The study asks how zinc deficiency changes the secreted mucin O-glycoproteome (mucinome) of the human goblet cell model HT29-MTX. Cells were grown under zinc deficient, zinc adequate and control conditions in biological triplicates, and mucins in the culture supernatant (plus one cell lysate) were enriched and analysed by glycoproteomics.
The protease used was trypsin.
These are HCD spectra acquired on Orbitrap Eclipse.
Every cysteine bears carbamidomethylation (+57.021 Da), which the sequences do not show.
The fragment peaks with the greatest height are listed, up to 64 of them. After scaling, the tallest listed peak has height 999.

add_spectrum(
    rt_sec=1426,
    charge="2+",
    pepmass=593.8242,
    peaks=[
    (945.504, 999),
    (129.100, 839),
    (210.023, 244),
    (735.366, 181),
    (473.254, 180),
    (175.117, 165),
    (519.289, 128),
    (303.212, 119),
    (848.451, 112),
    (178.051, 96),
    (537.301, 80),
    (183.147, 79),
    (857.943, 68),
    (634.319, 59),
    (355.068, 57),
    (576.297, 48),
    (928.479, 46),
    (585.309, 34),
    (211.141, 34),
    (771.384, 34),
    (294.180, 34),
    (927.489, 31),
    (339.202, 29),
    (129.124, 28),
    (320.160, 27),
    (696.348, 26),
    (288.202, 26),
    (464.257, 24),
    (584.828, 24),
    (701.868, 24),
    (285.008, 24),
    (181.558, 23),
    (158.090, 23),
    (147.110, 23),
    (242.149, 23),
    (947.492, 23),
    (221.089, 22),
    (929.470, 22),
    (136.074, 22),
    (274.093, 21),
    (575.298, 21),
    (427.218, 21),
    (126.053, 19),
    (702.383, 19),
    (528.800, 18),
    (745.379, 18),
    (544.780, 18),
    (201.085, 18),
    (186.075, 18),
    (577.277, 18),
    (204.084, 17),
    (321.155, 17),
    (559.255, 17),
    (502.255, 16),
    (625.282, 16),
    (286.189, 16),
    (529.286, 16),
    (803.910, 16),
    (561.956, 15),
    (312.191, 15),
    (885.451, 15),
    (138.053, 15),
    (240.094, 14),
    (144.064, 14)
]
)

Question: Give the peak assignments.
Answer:
175.117  y(1) +R
303.212  y(2) +K
519.289  y(4) +SE
634.319  y(5) +D
735.366  y(6) +T
848.451  y(7) +L
945.504  y(8) +P
473.254  y(8)²⁺
537.301  y(9)²⁺ +K
242.149  b(2) +[Acetyl]-AK
339.202  b(3) +P
158.090  y(1)-NH3
286.189  y(2)-NH3
502.255  y(4)-NH3
927.489  y(8)-H2O
928.479  y(8)-NH3
464.257  y(8)-H2O²⁺
584.828  p-H2O²⁺
585.309  p-NH3²⁺
294.180  PLT-H2O internal
312.191  PLT internal
427.218  PLTD internal

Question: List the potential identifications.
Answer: [Acetyl]-AKPLTDSEKR
How sure: 99%